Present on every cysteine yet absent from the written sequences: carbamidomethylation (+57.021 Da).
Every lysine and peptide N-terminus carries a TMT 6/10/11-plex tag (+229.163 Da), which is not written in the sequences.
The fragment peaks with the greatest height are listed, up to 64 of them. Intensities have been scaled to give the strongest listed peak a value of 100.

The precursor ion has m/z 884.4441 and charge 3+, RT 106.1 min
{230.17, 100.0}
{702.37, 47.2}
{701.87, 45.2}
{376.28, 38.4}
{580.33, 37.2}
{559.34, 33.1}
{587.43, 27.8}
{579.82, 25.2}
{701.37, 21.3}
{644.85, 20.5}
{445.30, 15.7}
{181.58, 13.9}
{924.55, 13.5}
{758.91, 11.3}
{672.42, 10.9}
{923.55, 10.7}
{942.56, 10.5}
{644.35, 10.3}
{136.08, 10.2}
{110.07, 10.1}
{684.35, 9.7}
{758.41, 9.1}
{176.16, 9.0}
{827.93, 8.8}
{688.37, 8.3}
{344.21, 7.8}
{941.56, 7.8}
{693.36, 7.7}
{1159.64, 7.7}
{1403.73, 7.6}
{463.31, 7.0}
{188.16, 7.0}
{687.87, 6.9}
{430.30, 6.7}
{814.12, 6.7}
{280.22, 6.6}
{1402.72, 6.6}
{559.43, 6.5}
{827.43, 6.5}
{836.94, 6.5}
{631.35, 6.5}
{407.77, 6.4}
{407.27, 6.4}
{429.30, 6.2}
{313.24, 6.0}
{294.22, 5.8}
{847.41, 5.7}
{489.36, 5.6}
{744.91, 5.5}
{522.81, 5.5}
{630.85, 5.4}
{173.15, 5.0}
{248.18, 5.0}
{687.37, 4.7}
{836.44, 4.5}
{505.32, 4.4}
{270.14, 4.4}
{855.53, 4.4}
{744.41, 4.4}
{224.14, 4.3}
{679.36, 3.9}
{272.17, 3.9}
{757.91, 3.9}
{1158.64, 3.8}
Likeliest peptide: KPETEDENISS[+79.9663]LINS[+79.9663]K
Probability: 0.55
Other possibilities: KPETEDENIS[+79.9663]SLINS[+79.9663]K - 0.40
Same sequence; the site is what is uncertain.
Protein: Inner membrane complex protein (PF3D7_0522600, Q8I3N7) | Position in protein: 205-220 | Taxon: Plasmodium falciparum
Peak labels (first sequence): 230.17 (tag ion); 294.22 (b1^2); 376.28 (y1); 407.27 (b3^2); 407.77 (b3^2 M+1); 445.30 (y2-98); 559.34 (y3-98); 559.43 (a1); 579.82 (b6^2); 587.43 (b1); 644.35 (b7^2); 672.42 (y4-98); 701.37 (b8^2); 757.91 (b9^2); 1158.64 (b6)

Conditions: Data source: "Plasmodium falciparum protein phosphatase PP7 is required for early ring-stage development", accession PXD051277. The sample was obtained from Plasmodium falciparum 3D7. Sample conditions: strain: 3D7 DiCre PP7-HA:loxP; material: schizonts (saponin-lysed parasite pellet); medium: RPMI 1640 with Albumax II in human erythrocytes; extract: SMOAC phosphopeptide enrichment, basic reversed-phase fractionation; tmt channels: vehicle (DMSO) vs rapamycin-induced PP7 disruption, 5 each; fraction: fraction 4. The proteins underwent trypsin digestion. Spectra were recorded on Orbitrap Eclipse using HCD fragmentation.